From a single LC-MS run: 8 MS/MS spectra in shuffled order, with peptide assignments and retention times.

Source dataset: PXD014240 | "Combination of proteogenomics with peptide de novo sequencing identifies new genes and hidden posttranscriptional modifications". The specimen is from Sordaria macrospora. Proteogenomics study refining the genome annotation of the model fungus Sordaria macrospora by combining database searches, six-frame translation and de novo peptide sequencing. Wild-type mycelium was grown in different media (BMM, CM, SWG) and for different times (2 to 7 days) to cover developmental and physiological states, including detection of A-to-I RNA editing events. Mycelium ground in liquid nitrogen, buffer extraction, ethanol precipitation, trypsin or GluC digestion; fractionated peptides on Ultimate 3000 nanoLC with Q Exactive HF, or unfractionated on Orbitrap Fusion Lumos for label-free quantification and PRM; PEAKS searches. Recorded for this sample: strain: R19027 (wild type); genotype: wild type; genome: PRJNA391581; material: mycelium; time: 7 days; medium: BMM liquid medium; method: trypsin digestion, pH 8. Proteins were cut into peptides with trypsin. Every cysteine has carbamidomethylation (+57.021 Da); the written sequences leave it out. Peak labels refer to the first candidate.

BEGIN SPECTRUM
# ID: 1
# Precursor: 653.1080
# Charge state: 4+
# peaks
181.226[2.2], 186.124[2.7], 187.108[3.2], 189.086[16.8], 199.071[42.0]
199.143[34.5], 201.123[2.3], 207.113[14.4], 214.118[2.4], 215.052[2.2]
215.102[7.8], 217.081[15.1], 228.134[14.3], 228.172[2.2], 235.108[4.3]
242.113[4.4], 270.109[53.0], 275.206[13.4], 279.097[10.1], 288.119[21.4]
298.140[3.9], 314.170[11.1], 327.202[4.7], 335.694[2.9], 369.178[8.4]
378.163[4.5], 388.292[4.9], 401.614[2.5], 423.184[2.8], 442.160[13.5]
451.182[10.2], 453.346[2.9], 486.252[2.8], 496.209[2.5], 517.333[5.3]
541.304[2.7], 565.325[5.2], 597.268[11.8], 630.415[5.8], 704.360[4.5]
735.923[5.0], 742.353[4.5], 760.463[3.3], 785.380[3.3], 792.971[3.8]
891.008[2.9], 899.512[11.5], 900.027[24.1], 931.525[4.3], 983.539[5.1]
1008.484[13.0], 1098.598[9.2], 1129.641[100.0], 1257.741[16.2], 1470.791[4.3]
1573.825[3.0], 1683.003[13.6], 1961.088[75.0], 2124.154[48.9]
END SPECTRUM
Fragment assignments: {"int NV-CO": 186.124, "int VD-CO": 187.108, "int DT-CO": 189.086, "int DT-H2O": 199.071, "b2": 199.143, "int AY-CO": 207.113, "int NV": 214.118, "int VD": 215.102, "int DT": 217.081, "int LN": 228.134, "int VK": 228.172, "int AY": 235.108, "int DTA-H2O": 270.109, "y2": 275.206, "int YD": 279.097, "int DTA": 288.119, "b3": 314.170, "int VLN": 327.202, "int YDV": 378.163, "y3": 388.292, "int YYD": 442.160, "int DTAY": 451.182, "b5": 486.252, "y4": 517.333, "y10²⁺": 565.325, "y5": 630.415, "y13²⁺": 735.923, "y16-NH3²⁺": 891.008, "y16²⁺": 899.512, "y10": 1129.641, "y11": 1257.741, "y15": 1683.003, "y17": 1961.088, "y18": 2124.154}
Top hit: VVDTAYYDVLNVKPTATELEIKK [99%]
RT: 61.2 min

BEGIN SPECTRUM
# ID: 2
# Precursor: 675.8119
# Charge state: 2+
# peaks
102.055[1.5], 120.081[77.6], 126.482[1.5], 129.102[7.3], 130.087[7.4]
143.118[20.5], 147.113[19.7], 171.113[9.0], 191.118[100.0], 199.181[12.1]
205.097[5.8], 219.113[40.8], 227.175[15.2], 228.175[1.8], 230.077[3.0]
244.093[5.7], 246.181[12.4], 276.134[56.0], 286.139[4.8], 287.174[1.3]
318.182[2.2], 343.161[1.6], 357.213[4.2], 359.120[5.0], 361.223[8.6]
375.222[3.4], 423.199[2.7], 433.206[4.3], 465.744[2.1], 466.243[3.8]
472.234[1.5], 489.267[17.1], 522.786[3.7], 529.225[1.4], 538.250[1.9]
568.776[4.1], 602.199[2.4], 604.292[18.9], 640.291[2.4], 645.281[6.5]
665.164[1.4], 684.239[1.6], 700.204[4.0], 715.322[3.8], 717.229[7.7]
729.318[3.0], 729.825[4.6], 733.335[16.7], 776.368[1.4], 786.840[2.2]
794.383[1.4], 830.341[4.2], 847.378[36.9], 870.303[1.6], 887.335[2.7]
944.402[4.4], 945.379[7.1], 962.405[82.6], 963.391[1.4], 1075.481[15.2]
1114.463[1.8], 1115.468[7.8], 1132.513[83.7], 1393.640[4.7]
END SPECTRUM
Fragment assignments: {"E immonium": 102.055, "F immonium": 120.081, "y1-H2O": 129.102, "y1-NH3": 130.087, "int GL-CO": 143.118, "y1": 147.113, "int GL": 171.113, "a2": 191.118, "int FG": 205.097, "b2": 219.113, "int DN": 230.077, "int NE": 244.093, "y2": 246.181, "b3": 276.134, "int GLD": 286.139, "int FGL": 318.182, "int LDN": 343.161, "y3-H2O": 357.213, "int DNE": 359.120, "y3": 375.222, "int FGLD": 433.206, "y4": 489.267, "y9²⁺": 538.250, "y5": 604.292, "y11²⁺": 640.291, "y6-H2O": 715.322, "b7-H2O": 729.318, "y6": 733.335, "y7": 847.378, "y8-H2O": 944.402, "y8-NH3": 945.379, "y8": 962.405, "y9": 1075.481, "y10": 1132.513}
Top hit: AFGLDNEDNEVK [99%]
RT: 34.6 min

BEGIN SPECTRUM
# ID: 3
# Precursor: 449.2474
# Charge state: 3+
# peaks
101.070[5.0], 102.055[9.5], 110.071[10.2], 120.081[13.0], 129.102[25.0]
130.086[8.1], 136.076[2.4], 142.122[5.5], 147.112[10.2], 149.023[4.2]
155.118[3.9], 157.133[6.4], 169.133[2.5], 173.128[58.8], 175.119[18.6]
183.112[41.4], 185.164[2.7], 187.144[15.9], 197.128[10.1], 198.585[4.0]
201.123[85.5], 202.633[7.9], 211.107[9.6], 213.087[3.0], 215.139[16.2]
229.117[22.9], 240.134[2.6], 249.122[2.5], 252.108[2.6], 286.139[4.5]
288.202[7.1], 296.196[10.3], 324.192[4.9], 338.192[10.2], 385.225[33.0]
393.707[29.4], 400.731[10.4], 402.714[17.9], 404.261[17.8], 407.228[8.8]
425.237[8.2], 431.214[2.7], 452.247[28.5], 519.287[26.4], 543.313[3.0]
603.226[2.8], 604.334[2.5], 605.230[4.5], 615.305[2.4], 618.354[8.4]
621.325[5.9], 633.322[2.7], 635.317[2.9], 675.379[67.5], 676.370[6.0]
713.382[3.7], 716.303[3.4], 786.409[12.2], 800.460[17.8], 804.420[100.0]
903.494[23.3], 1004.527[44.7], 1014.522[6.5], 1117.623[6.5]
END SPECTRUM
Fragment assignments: {"a1": 102.055, "y1": 175.119, "int LT-CO": 187.144, "int LT-H2O": 197.128, "a2": 201.123, "y3²⁺": 202.633, "b2-H2O": 211.107, "int LT": 215.139, "b2": 229.117, "int VEG": 286.139, "b3-H2O": 324.192, "y6²⁺": 338.192, "y7-H2O²⁺": 393.707, "y7²⁺": 402.714, "y3": 404.261, "b4-H2O": 425.237, "y8²⁺": 452.247, "y4": 519.287, "y5": 618.354, "y6": 675.379, "y7-H2O": 786.409, "y7": 804.420, "y8": 903.494, "y9": 1004.527, "y10": 1117.623}
Top hit: EVLTVEGVDTKR [99%]
RT: 27.1 min

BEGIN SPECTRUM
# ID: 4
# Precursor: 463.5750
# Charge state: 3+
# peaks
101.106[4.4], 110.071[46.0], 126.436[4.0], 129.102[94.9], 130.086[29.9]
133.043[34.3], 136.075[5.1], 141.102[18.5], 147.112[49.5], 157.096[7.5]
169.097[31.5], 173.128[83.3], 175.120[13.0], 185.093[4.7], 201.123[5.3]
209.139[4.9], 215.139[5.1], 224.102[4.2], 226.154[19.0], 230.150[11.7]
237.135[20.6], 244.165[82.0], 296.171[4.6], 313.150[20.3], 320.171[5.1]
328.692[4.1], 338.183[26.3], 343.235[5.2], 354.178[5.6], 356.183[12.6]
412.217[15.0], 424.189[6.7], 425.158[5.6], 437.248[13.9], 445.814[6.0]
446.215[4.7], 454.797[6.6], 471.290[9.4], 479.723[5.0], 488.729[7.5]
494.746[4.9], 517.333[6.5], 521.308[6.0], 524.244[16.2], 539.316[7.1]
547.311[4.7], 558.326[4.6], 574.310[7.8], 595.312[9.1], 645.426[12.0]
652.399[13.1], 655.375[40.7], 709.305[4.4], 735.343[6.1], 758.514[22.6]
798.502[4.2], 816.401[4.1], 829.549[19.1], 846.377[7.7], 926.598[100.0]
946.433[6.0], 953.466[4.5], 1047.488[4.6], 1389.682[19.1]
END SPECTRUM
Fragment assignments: {"K immonium": 101.106, "H immonium": 110.071, "y1-H2O": 129.102, "y1-NH3": 130.086, "C(cam) immonium": 133.043, "y1": 147.112, "a2": 173.128, "b2": 201.123, "y2-H2O": 226.154, "y2": 244.165, "int PSGA": 313.150, "b3-H2O": 320.171, "b3": 338.183, "y3": 343.235, "int PSGAV": 412.217, "b4": 437.248, "y5": 471.290, "y6": 558.326, "b5": 574.310, "y7": 655.375}
Top hit: SIHVHCPSGAVPK [99%]
RT: 10.4 min

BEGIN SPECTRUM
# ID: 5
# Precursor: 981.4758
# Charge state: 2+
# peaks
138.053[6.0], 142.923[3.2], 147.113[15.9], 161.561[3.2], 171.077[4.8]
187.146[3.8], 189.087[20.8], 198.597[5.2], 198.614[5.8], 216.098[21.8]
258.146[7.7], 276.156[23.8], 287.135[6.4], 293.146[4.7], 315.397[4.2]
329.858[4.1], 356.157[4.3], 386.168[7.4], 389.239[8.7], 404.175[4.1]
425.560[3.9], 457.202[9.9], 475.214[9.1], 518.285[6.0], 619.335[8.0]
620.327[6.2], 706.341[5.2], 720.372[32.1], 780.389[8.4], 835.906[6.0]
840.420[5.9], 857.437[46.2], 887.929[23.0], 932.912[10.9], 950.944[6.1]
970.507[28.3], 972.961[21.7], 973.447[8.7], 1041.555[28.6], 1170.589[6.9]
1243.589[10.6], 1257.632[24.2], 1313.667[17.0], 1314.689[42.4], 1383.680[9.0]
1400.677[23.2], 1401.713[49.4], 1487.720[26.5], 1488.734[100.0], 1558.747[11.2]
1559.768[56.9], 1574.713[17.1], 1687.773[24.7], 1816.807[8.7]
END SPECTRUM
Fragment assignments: {"y1": 147.113, "b2-H2O": 171.077, "b2": 189.087, "int SQ": 216.098, "y2-H2O": 258.146, "y2": 276.156, "int SQA": 287.135, "b4-H2O": 386.168, "y3": 389.239, "b4": 404.175, "b5-H2O": 457.202, "b5": 475.214, "y4": 518.285, "y5": 619.335, "y11-NH3²⁺": 620.327, "y6": 720.372, "y7-NH3": 840.420, "y7": 857.437, "y8": 970.507, "p-NH3²⁺": 972.961, "y9": 1041.555, "y12": 1313.667, "y13-NH3": 1383.680, "y13": 1400.677, "y14": 1487.720, "y15": 1558.747}
Top hit: TSSQASSGSQALHTTEIEK [99%]
RT: 15.0 min

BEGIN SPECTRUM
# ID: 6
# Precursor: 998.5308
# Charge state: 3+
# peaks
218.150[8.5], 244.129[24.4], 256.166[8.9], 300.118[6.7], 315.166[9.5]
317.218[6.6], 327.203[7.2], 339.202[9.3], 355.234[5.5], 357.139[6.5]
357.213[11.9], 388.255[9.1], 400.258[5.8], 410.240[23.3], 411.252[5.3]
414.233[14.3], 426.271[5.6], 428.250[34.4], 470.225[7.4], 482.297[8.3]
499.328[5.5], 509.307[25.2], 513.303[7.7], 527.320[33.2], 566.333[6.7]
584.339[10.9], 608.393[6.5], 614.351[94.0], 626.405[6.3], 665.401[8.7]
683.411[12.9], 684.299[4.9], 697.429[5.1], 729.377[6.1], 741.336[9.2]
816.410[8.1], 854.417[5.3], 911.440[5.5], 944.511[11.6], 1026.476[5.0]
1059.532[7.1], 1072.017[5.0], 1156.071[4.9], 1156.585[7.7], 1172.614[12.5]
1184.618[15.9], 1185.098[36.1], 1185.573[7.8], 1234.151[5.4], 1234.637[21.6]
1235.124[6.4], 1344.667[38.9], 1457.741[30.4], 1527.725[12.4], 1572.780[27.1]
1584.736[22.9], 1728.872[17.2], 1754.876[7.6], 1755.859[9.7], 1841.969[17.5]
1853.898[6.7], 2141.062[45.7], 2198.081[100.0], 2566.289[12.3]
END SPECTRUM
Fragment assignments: {"y2": 218.150, "b3": 244.129, "int AAL": 256.166, "int PSD": 300.118, "y3": 317.218, "int AALA": 327.203, "b4-H2O": 339.202, "int ALAV": 355.234, "int GPSD": 357.139, "b4": 357.213, "y4": 388.255, "a5": 400.258, "b5-H2O": 410.240, "b5": 428.250, "int PSDLG": 470.225, "b6-H2O": 509.307, "b6": 527.320, "y6": 614.351, "b8-H2O": 665.401, "b8": 683.411, "y7": 729.377, "y8": 816.410, "y9": 944.511, "y10": 1059.532, "y11": 1172.614, "y13": 1344.667, "y14": 1457.741, "y15": 1572.780, "y17": 1728.872, "y18": 1841.969, "y21": 2141.062, "y22": 2198.081}
Top hit: TAALAVVGIGPSDLGVDIGDIDKSDPEAVAK [98%]
RT: 85.5 min

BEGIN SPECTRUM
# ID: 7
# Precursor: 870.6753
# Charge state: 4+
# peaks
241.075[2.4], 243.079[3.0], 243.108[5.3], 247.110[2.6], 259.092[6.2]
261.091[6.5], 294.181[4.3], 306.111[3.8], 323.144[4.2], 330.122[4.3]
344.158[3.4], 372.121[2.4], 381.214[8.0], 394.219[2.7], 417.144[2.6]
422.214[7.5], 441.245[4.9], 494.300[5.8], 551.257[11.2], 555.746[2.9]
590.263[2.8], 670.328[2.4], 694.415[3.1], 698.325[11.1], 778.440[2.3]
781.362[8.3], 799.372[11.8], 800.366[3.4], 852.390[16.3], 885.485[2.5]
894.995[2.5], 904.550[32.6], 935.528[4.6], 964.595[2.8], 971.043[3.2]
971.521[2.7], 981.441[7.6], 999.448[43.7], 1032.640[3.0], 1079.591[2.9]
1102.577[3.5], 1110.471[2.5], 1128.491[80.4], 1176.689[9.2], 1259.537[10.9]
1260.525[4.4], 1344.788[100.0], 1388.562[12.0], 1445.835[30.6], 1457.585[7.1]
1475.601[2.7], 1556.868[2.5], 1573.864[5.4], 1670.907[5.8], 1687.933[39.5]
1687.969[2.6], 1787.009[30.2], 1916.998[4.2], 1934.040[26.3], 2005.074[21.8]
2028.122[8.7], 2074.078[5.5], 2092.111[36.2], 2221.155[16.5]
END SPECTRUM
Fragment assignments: {"int EM-H2O": 243.079, "int NQ": 243.108, "int M(ox)V": 247.110, "int EE": 259.092, "int EM": 261.091, "y2": 294.181, "int SAM(ox)": 306.111, "b4": 323.144, "int NQT": 344.158, "y3": 381.214, "a5": 394.219, "b5": 422.214, "int PAGSK": 441.245, "y4": 494.300, "b6": 551.257, "b11-H2O²⁺": 555.746, "a7": 670.328, "y6": 694.415, "b7": 698.325, "y15-H2O²⁺": 778.440, "b8-H2O": 781.362, "b8": 799.372, "b9-H2O": 852.390, "y17-NH3²⁺": 885.485, "y8": 904.550, "b10-H2O": 981.441, "b10": 999.448, "y9": 1032.640, "y21-NH3²⁺": 1102.577, "b11-H2O": 1110.471, "b11": 1128.491, "y11": 1176.689, "b12": 1259.537, "y13": 1344.788, "b13": 1388.562, "y14": 1445.835, "b14-H2O": 1457.585, "b14": 1475.601, "y15-NH3": 1556.868, "y16-NH3": 1670.907, "y16": 1687.933, "y17": 1787.009, "y18-NH3": 1916.998, "y18": 1934.040, "y19": 2005.074, "y20-CH4SO": 2028.122, "y20-H2O": 2074.078, "y20": 2092.111, "y21": 2221.155}
Top hit: GGAHVEFTAEEMESAM(ox)VNQTPAGSKPLSILSFK [99%]
RT: 67.2 min

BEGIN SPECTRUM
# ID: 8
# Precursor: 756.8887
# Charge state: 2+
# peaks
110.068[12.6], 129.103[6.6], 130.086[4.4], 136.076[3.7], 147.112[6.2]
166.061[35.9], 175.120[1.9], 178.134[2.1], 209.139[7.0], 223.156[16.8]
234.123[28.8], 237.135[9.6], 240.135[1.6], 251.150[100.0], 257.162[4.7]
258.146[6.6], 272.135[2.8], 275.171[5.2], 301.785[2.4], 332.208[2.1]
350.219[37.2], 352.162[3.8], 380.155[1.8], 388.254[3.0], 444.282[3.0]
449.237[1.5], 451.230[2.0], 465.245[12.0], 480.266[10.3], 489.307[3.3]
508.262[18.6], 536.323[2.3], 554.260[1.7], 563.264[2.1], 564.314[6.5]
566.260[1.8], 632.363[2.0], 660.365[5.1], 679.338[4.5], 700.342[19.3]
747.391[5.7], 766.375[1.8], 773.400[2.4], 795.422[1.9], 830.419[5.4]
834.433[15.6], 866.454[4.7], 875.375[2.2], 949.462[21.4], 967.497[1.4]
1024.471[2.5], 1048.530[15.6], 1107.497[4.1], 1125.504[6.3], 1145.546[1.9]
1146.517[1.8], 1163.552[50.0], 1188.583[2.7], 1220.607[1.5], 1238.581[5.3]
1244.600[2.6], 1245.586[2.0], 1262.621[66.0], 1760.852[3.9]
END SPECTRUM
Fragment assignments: {"H immonium": 110.068, "y1-H2O": 129.103, "y1-NH3": 130.086, "y1": 147.112, "int HV-CO": 209.139, "a2": 223.156, "int HV": 237.135, "b2": 251.150, "y2-H2O": 257.162, "y2-NH3": 258.146, "y2": 275.171, "b3-H2O": 332.208, "b3": 350.219, "int HVD": 352.162, "y3": 388.254, "int HVDV": 451.230, "b4": 465.245, "y4": 489.307, "b11-H2O²⁺": 554.260, "b11²⁺": 563.264, "b5": 564.314, "y6": 660.365, "b6": 679.338, "y13²⁺": 700.342, "y7": 747.391, "b7": 766.375, "y8": 834.433, "y9": 949.462, "b10": 1024.471, "y10": 1048.530, "b11-H2O": 1107.497, "b11": 1125.504, "y11-H2O": 1145.546, "y11-NH3": 1146.517, "y11": 1163.552, "b12-H2O": 1220.607, "b12": 1238.581, "y12-H2O": 1244.600, "y12-NH3": 1245.586, "y12": 1262.621}
Top hit: IHVDVDSSGNTLQK [99%]
RT: 24.6 min